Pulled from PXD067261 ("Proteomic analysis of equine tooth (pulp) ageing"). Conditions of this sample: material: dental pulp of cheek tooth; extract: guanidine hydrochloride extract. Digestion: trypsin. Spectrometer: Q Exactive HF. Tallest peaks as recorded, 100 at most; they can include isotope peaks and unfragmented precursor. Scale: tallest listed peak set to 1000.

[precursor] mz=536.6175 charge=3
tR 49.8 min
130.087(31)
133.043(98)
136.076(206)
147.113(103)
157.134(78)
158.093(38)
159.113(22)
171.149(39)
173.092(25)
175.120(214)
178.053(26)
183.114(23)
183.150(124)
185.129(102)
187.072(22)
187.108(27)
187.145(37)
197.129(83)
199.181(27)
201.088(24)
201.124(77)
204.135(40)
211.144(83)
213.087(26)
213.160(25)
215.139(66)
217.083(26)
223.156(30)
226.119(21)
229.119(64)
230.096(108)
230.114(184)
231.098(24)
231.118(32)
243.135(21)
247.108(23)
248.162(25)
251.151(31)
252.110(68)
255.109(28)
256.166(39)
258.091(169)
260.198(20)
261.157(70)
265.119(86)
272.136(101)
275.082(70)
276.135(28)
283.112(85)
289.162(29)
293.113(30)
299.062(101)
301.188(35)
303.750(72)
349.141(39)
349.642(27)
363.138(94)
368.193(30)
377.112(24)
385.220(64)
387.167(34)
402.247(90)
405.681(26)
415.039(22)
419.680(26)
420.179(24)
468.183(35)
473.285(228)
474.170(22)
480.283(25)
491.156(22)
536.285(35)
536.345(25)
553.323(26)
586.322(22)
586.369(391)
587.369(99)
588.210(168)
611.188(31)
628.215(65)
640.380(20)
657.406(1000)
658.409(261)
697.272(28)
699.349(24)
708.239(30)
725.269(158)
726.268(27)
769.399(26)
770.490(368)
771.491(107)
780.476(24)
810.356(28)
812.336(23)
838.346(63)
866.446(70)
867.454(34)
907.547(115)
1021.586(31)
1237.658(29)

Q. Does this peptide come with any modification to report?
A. Modified: yes (carbamidomethylation on C3).

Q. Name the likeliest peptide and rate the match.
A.
1) LPC[+57.0215]SENHLALALNR	confident

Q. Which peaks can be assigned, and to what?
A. immonium C(cam) 133.043; int. LA-CO 157.134; y1-NH3+ 158.093; y1+ 175.120; a2+ 183.150; int. LA 185.129; b2+ 211.144; int. SE 217.083; int. HL-CO 223.156; int. PC[+57.0215]-CO 230.096; int. PC[+57.0215]-CO isotope 231.098; int. HL 251.151; int. NH 252.110; int. ALA 256.166; int. PC[+57.0215] 258.091; y2-NH3+ 272.136; y2+ 289.162; int. C[+57.0215]SE 377.112; y3-NH3+ 385.220; y3+ 402.247; b7++ 419.680; b7++ isotope 420.179; int. SENH 468.183; y4+ 473.285; int. PC[+57.0215]SE 474.170; int. C[+57.0215]SEN 491.156; y5+ 586.369; y5+ isotope 587.369; int. PC[+57.0215]SEN 588.210; y6-NH3+ 640.380; y6+ 657.406; y6+ isotope 658.409; y12++ 699.349; int. PC[+57.0215]SENH 725.269; int. PC[+57.0215]SENH isotope 726.268; y7+ 770.490; y7+ isotope 771.491; a7+ 810.356; b7+ 838.346; y8+ 907.547; y9+ 1021.586; y11+ 1237.658

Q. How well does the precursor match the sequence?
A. The error is +3.5 ppm relative to the theoretical m/z of 536.6156.

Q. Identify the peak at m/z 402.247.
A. At m/z 402.247: y3+, corresponding to the last 3 residues (LNR), charge 1+.

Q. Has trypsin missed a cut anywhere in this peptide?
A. None present.